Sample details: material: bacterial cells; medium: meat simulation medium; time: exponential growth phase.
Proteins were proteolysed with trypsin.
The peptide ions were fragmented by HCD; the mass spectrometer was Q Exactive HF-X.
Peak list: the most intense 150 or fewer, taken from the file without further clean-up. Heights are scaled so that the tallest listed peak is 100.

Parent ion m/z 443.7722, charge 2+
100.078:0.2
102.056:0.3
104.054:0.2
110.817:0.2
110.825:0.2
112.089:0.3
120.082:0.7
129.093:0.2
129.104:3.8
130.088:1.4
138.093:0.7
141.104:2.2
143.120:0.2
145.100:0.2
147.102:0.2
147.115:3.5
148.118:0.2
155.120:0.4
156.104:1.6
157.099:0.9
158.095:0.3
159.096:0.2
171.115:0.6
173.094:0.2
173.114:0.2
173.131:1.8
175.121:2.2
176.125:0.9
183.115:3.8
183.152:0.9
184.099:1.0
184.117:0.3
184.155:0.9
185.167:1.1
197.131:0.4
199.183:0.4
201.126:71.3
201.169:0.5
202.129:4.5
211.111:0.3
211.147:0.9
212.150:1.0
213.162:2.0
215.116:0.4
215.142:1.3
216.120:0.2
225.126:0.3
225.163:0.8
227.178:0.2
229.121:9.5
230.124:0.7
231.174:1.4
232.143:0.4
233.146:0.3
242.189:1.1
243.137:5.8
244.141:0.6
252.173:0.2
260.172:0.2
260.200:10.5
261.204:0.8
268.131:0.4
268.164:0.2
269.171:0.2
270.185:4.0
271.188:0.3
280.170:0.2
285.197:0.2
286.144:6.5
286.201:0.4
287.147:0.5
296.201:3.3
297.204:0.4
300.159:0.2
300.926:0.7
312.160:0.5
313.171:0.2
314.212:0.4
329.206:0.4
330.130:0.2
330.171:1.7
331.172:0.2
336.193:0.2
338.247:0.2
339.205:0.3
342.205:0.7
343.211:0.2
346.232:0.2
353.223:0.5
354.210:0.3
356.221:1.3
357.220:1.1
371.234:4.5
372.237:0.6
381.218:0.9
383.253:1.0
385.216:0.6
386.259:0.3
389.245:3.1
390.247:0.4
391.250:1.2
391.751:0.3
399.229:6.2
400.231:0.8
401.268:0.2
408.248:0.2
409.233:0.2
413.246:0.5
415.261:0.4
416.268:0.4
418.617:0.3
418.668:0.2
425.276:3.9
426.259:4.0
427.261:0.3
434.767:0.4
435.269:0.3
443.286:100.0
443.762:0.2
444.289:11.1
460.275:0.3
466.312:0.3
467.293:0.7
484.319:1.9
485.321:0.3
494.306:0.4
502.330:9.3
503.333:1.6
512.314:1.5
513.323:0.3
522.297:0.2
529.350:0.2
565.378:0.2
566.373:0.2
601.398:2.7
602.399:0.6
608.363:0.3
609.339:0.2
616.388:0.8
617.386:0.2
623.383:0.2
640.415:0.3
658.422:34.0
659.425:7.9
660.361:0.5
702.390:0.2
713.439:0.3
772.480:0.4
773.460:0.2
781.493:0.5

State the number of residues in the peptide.
It contains 8 residues.

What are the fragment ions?
147.115 y1; 260.200 y2; 389.245 y3; 502.330 y4; 601.398 y5; 658.422 y6; 386.259 y7++; 229.121 b2; 286.144 b3; 385.216 b4; 129.104 y1-H2O; 130.088 y1-NH3; 242.189 y2-H2O; 371.234 y3-H2O; 484.319 y4-H2O; 640.415 y6-H2O; 211.111 b2-H2O; 268.131 b3-H2O; 201.126 a2; 357.220 a4; 434.767 prec-H2O++; 143.120 int(LG-CO); 157.099 int(GV); 171.115 int(LG); 185.167 int(VL-CO); 213.162 int(VL); 215.142 int(LE-CO); 225.126 int(LE-H2O); 243.137 int(LE); 270.185 int(LGV); 342.205 int(VLE); 356.221 int(LEL); 399.229 int(GVLE); 102.056 Imm-E; 148.118 y1 M+1; 202.129 a2 M+1; 230.124 b2 M+1; 244.141 int(LE) M+1; 261.204 y2 M+1; 271.188 int(LGV) M+1; 287.147 b3 M+1; 343.211 int(VLE) M+1; 372.237 y3-H2O M+1; 390.247 y3 M+1; 400.231 int(GVLE) M+1; 435.269 prec-H2O++ M+1; 485.321 y4-H2O M+1; 503.333 y4 M+1; 602.399 y5 M+1; 659.425 y6 M+1

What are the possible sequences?
DLGVLELK, confident, 99%

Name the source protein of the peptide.
Putative hemin import ATP-binding protein HrtA (MX635_06320, A0AAW8R8A3, Carnobacterium divergens), residues 131 to 138; number of other genes with the same peptide: 1.

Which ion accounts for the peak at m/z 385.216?
The ion b4 accounts for m/z 385.216: the first 4 residues (DLGV), charge 1+.